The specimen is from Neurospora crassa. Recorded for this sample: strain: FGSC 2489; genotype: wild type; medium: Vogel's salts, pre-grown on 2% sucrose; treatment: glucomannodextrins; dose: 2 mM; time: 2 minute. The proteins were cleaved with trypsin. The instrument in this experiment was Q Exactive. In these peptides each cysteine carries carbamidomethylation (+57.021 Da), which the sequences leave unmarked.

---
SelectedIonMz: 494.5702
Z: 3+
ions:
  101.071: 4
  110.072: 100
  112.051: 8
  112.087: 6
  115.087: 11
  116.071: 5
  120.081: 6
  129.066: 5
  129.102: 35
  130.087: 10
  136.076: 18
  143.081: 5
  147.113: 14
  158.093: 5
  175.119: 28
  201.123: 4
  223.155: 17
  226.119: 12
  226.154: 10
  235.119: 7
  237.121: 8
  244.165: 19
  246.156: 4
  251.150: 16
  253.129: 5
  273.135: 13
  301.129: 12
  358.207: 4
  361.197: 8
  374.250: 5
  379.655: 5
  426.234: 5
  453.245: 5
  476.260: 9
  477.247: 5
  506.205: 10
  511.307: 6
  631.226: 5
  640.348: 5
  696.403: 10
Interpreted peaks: 101.071 (imm Q), 110.072 (imm H), 129.102 (y(1)-H2O), 130.087 (y(1)-NH3), 136.076 (imm Y), 147.113 (y(1)), 226.119 (internal PQ), 226.154 (y(2)-H2O), 235.119 (internal HP), 244.165 (y(2)), 273.135 (a(2)), 301.129 (b(2)), 358.207 (y(3)), 453.245 (internal PQIN), 476.260 (internal HPQI), 506.205 (b(8)++), 631.226 (b(5)-H2O), 696.403 (y(6))
ID: HYTCSHPQINPK
Est. probability: 99%
Elemental formula: C64H96N20O19S
Matched intensity: 63%
Cleavages seen: 6 of 11
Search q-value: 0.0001
From protein: Glutathione S-transferase omega-like 2 (NCU04368, Q7RWR2)
Order not shown by the fragments: H1-Y2, T3-H6, P7-Q8